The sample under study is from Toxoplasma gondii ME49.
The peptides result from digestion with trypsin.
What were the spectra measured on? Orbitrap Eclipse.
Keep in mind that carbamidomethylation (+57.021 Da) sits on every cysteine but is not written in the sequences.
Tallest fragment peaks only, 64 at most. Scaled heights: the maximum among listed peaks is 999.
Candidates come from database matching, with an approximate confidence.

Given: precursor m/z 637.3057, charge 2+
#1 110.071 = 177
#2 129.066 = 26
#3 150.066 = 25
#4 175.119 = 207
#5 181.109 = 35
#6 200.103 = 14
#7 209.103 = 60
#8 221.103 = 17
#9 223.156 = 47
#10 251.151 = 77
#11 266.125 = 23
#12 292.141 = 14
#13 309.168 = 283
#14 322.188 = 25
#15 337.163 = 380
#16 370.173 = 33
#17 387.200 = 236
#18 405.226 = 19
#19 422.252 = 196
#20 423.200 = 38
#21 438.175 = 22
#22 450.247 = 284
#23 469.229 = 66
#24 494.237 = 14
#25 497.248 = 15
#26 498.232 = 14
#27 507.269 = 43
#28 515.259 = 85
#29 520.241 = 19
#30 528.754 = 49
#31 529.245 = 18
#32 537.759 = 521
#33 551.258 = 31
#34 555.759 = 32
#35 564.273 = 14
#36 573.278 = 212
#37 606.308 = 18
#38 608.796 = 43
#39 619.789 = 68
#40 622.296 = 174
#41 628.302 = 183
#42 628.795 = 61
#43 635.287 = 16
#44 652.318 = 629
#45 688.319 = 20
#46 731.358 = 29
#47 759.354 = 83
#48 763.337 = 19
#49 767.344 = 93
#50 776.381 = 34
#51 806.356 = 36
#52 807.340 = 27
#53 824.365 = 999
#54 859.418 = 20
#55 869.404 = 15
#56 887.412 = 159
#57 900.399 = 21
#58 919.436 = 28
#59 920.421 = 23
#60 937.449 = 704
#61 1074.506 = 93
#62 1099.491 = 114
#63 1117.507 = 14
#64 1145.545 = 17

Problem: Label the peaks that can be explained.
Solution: y1 +R 175.12; y3 +PD 387.20; y4 +Q 515.26; y5 +H 652.32; y6 +D 767.34; y7 +G 824.37; y8 +L 937.45; y8++ 469.23; y9 +H 1074.51; y9++ 537.76; y10 +A 1145.55; y10++ 573.28; y11++ +A 608.80; b2 +GA 129.07; b3 +A 200.10; b4 +H 337.16; b5 +L 450.25; b6 +G 507.27; b7 +D 622.30; b8 +H 759.35; b9 +Q 887.41; b11 +PD 1099.49; y3-NH3 370.17; y4-H2O 497.25; y4-NH3 498.23; y5-NH3 635.29; y7-H2O 806.36; y7-NH3 807.34; y8-H2O 919.44; y8-NH3 920.42; y9-H2O++ 528.75; y9-NH3++ 529.25; y10-H2O++ 564.27; b9-H2O 869.40; a4 309.17; a5 422.25; a8 731.36; a9 859.42; precursor-H2O++ 628.30; precursor-NH3++ 628.80; int AH-CO 181.11; int AH 209.10; int HL-CO 223.16; int HL 251.15; int HQ 266.13; int AHL 322.19; int HLGD 423.20; int GDHQ 438.18; immonium H 110.07

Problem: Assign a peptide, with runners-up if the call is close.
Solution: GAAHLGDHQPDR
Conf.: 99%